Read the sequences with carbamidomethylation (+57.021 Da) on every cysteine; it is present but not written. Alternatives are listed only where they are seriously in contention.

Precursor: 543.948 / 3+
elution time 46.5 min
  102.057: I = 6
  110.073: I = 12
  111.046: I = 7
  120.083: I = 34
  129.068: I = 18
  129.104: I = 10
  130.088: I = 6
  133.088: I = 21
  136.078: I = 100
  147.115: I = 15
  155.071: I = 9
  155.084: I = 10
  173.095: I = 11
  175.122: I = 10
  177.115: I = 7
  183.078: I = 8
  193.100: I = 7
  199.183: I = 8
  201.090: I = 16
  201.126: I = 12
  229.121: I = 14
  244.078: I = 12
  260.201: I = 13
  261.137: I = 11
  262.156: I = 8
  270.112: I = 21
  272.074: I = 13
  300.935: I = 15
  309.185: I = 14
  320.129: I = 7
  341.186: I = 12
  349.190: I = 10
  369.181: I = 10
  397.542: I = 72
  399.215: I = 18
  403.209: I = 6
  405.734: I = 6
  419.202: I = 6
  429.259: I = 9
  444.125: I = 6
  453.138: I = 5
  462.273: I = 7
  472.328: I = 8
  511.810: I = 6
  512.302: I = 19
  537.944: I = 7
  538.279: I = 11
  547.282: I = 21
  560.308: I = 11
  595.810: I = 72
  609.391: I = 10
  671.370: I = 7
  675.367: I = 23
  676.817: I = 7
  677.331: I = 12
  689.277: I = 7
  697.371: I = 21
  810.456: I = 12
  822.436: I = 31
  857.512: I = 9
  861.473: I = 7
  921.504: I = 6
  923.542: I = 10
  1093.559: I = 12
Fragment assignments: 147.115 y1 +K | 260.201 y2 +I | 560.308 y5 +NGE | 697.371 y6 +H | 349.190 y6 2+ | 810.456 y7 +L | 405.734 y7 2+ | 923.542 y8 +L | 462.273 y8 2+ | 511.810 y9 2+ +V | 671.370 y12 2+ +DGF | 129.104 y1-H2O | 130.088 y1-NH3 | 272.074 b2-NH3 | 444.125 b4-NH3 | 689.277 b6-H2O | 676.817 b12-H2O 2+ | 537.944 prec-H2O 3+ | 538.279 prec-NH3 3+ | 320.129 internal DGF | 102.057 E immonium | 110.073 H immonium | 120.083 F immonium
Best hit: QCDGFVLLHNGEIK
Certainty: 99%
Theoretical neutral mass: 1628.7981 Da
Share of listed intensity explained: 25%
Backbone bonds with an ion: 8 of 13
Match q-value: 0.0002
Observed mass: 1628.822 Da
Order taken from the database: Q1-C2, D3-F5, N10-E12

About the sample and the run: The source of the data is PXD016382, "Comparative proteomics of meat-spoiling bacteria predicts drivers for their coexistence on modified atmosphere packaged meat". Sample details: material: bacterial cells; medium: meat simulation medium; time: exponential growth phase. Enzyme: trypsin. How were the spectra acquired? On Q Exactive HF-X, using HCD.